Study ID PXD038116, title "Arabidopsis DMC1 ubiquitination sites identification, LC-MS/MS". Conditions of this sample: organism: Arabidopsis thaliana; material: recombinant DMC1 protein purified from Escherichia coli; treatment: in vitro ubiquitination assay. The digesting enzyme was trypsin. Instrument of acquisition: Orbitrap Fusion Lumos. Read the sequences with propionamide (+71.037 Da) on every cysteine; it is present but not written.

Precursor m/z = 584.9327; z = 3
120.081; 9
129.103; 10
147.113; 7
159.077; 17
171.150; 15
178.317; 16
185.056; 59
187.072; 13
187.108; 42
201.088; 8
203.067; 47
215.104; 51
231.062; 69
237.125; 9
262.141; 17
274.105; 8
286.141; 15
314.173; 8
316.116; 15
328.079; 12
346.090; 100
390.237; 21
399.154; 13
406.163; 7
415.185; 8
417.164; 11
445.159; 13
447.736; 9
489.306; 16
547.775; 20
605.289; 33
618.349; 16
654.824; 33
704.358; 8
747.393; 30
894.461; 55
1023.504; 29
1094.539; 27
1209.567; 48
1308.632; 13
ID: DDDVVDAEFEEVKDK (prob. 0.99)
Modifications: none
Molecular formula: C74H113N17O32
Calculated mass: 1751.7738 Da
Cleavages seen: 13 of 14
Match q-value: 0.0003
Peak identities: 147.113 [y1+]; 262.141 [y2+]; 390.237 [y3+]; 489.306 [y4+]; 618.349 [y5+]; 747.393 [y6+]; 894.461 [y7+]; 447.736 [y7++]; 1023.504 [y8+]; 1094.539 [y9+]; 547.775 [y9++]; 1209.567 [y10+]; 605.289 [y10++]; 1308.632 [y11+]; 654.824 [y11++]; 704.358 [y12++]; 231.062 [b2+]; 346.090 [b3+]; 445.159 [b4+]; 129.103 [y1-H2O+]; 187.108 [y3-NH3++]; 328.079 [b3-H2O+]; 203.067 [a2+]; 417.164 [a4+]; 159.077 [int(DA-CO)]; 187.072 [int(DA)]; 201.088 [int(AE)]; 215.104 [int(DV)]; 286.141 [int(VDA)]; 314.173 [int(DVV)]; 316.116 [int(DAE)]; 406.163 [int(EFE)]; 415.185 [int(VDAE)]; 120.081 [F immonium]